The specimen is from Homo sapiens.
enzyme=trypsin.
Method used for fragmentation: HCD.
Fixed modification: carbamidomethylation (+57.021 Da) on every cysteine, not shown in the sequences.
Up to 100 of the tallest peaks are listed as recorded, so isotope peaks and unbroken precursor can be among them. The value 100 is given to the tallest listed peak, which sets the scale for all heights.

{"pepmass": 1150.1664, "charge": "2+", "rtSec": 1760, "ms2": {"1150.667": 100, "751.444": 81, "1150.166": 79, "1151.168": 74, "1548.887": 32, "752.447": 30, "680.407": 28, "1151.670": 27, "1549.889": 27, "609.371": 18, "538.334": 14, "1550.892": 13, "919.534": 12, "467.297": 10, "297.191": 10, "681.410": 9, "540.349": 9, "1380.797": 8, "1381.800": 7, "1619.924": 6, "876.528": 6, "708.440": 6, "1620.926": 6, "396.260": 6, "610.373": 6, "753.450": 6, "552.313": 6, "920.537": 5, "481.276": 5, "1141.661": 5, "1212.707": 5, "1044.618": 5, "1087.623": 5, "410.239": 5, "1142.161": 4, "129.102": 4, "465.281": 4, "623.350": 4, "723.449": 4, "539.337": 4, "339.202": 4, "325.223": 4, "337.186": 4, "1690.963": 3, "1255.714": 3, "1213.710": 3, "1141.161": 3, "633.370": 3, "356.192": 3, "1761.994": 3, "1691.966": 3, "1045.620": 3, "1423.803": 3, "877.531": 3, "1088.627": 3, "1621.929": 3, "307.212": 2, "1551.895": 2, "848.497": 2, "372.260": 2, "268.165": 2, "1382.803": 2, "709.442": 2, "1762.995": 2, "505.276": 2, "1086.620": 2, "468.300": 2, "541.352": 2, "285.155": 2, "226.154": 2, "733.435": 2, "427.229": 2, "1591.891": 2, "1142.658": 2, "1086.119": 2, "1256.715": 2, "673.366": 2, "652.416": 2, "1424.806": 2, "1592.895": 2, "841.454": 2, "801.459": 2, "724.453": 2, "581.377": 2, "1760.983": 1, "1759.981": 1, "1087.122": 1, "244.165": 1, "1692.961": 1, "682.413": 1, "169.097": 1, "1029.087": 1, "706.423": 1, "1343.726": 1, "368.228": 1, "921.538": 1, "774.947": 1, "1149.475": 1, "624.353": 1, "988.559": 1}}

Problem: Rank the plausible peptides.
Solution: KPVAAAAAAPAPAPAPAPAPAPAKPK [confident, 99%]

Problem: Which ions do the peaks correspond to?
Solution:
| m/z | ion |
|---|---|
| 244.165 | y2 |
| 372.260 | y3 |
| 540.349 | y5 |
| 708.440 | y7 |
| 876.528 | y9 |
| 1044.618 | y11 |
| 1212.707 | y13 |
| 1380.797 | y15 |
| 1548.887 | y17 |
| 774.947 | y17(2+) |
| 1619.924 | y18 |
| 1690.963 | y19 |
| 1761.994 | y20 |
| 1086.119 | y25(2+) |
| 226.154 | b2 |
| 325.223 | b3 |
| 396.260 | b4 |
| 467.297 | b5 |
| 538.334 | b6 |
| 609.371 | b7 |
| 680.407 | b8 |
| 751.444 | b9 |
| 848.497 | b10 |
| 919.534 | b11 |
| 1087.623 | b13 |
| 1255.714 | b15 |
| 1423.803 | b17 |
| 1591.891 | b19 |
| 1759.981 | b21 |
| 129.102 | y1-H2O |
| 307.212 | b3-H2O |
| 733.435 | b9-H2O |
| 581.377 | a7 |
| 652.416 | a8 |
| 723.449 | a9 |
| 1141.161 | precursor-H2O(2+) |
| 1141.661 | precursor-NH3(2+) |
| 1150.166 | precursor(2+) |
| 169.097 | internal AP |
| 268.165 | internal PVA |
| 285.155 | internal AAAA |
| 297.191 | internal PAK |
| 337.186 | internal APAP |
| 339.202 | internal PVAA |
| 368.228 | internal APAK |
| 410.239 | internal PVAAA |
| 465.281 | internal PAPAK |
| 481.276 | internal PVAAAA |
| 505.276 | internal PAPAPA |
| 468.300 | b5 M+1 |
| 539.337 | b6 M+1 |
| 541.352 | y5 M+1 |
| 610.373 | b7 M+1 |
| 681.410 | b8 M+1 |
| 682.413 | b8 M+2 |
| 709.442 | y7 M+1 |
| 724.453 | a9 M+1 |
| 752.447 | b9 M+1 |
| 753.450 | b9 M+2 |
| 877.531 | y9 M+1 |
| 920.537 | b11 M+1 |
| 921.538 | b11 M+2 |
| 1045.620 | y11 M+1 |
| 1086.620 | y25(2+) M+1 |
| 1087.122 | y25(2+) M+2 |
| 1088.627 | b13 M+1 |
| 1142.161 | precursor-NH3(2+) M+1 |
| 1142.658 | precursor-NH3(2+) M+2 |
| 1150.667 | precursor(2+) M+1 |
| 1151.168 | precursor(2+) M+2 |
| 1151.670 | precursor(2+) M+3 |
| 1213.710 | y13 M+1 |
| 1256.715 | b15 M+1 |
| 1381.800 | y15 M+1 |
| 1382.803 | y15 M+2 |
| 1424.806 | b17 M+1 |
| 1549.889 | y17 M+1 |
| 1550.892 | y17 M+2 |
| 1551.895 | y17 M+3 |
| 1592.895 | b19 M+1 |
| 1620.926 | y18 M+1 |
| 1621.929 | y18 M+2 |
| 1691.966 | y19 M+1 |
| 1692.961 | y19 M+2 |
| 1760.983 | b21 M+1 |
| 1762.995 | y20 M+1 |

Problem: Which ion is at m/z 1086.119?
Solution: That peak, m/z 1086.119, is y25(2+): the last 25 residues (PVAAAAAAPAPAPAPAPAPAPAKPK), charge 2+.

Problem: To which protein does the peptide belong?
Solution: Myosin light chain 1/3, skeletal muscle isoform (MYL1, P05976), residues 9 to 34.

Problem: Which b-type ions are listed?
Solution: b2, b3, b4, b5, b6, b7, b8, b9, b10, b11, b13, b15, b17, b19 and b21.

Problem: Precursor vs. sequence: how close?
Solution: The calculated value is m/z 1150.1679, and the resulting error is -1.3 ppm.